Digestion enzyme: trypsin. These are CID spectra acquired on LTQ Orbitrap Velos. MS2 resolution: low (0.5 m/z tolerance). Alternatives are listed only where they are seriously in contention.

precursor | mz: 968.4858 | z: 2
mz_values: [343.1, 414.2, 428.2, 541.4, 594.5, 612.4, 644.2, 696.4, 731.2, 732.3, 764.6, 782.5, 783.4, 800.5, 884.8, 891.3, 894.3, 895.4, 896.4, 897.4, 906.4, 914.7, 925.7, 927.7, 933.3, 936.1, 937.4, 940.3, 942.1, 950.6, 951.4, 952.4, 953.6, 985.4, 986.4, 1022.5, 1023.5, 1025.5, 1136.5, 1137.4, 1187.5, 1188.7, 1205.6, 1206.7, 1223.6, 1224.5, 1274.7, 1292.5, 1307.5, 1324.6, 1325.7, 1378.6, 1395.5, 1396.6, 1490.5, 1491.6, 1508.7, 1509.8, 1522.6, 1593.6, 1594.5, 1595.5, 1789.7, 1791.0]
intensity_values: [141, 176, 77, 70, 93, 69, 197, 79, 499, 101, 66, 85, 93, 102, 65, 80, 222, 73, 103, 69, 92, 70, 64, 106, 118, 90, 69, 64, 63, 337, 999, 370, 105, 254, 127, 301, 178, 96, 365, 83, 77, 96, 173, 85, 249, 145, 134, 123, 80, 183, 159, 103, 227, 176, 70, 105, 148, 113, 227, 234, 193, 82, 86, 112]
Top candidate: NTVIIATSNAGYSN(deam)DAPVK
P(correct): 95%
Close rivals: nothing close
PTMs: deamidation on N14
Precursor mass error: -0.8 ppm
Matched intensity: 81%
Residues whose order the peaks leave open: N1-I4, N14-D15, P17-V18
Fragment matches: 343.1 y3; 414.2 y4; 644.2 y6; 731.2 y7; 894.3 y8; 951.4 y9; 1022.5 y10; 1136.5 y11; 1223.6 y12; 1324.6 y13; 1395.5 y14; 1508.7 y15; 428.2 b4; 541.4 b5; 612.4 b6; 800.5 b8; 985.4 b10; 1205.6 b12; 1292.5 b13; 1522.6 b15; 1593.6 b16; 1789.7 b18; 933.3 y9-H2O; 1307.5 y13-NH3; 1378.6 y14-NH3; 1490.5 y15-H2O; 1491.6 y15-NH3; 696.4 b7-NH3; 782.5 b8-H2O; 783.4 b8-NH3; 896.4 b9-H2O; 1025.5 b11-NH3; 1187.5 b12-H2O; 732.3 y7 M+1; 895.4 y8 M+1; 952.4 y9 M+1; 986.4 b10 M+1; 1023.5 y10 M+1; 1137.4 y11 M+1; 1206.7 b12 M+1; 1224.5 y12 M+1; 1325.7 y13 M+1; 1396.6 y14 M+1; 1509.8 y15 M+1; 1594.5 b16 M+1